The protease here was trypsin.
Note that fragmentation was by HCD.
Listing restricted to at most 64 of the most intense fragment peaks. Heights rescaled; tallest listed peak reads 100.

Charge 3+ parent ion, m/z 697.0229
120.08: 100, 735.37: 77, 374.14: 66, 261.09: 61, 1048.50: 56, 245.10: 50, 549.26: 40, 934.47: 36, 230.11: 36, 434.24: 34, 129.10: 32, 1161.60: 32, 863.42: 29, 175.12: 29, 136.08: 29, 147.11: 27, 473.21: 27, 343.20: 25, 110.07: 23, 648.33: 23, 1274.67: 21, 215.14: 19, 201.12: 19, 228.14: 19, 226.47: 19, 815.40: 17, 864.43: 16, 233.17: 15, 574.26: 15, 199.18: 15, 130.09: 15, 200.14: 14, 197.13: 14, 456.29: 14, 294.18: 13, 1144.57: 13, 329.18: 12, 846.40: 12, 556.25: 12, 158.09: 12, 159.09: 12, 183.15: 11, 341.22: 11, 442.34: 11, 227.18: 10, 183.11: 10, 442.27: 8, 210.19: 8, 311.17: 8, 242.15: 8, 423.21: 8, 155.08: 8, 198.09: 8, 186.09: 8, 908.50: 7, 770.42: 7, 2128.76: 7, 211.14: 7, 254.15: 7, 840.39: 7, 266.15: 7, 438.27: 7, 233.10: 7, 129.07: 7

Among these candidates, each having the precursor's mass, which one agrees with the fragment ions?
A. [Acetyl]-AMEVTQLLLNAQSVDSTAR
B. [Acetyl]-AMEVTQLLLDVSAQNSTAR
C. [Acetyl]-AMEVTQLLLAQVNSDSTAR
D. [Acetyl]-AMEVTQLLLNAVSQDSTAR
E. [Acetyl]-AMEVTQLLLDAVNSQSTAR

Answer A: [Acetyl]-AMEVTQLLLNAQSVDSTAR.

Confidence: near certain
Fragment ions: 158.09 y1-NH3, 175.12 y1, 183.11 internal-VT-H2O, 186.09 internal-NA, 199.18 internal-LL-CO, 200.14 internal-LN-CO, 201.12 internal-VT, 227.18 internal-LL, 228.14 internal-LN, 230.11 internal-TQ, 233.10 internal-ME-CO, 242.15 internal-QL, 245.10 b2, 261.09 internal-ME, 311.17 internal-VTQ-H2O, 329.18 internal-VTQ, 341.22 internal-LLN, 343.20 internal-TQL, 374.14 b3, 423.21 y8-H2O++, 434.24 y4, 456.29 internal-TQLL, 473.21 b4, 549.26 y5, 556.25 b5-H2O, 574.26 b5, 648.33 y6, 735.37 y7, 815.40 b7, 846.40 y8-NH3, 863.42 y8, 934.47 y9, 1048.50 y10, 1144.57 y11-NH3, 1161.60 y11, 1274.67 y12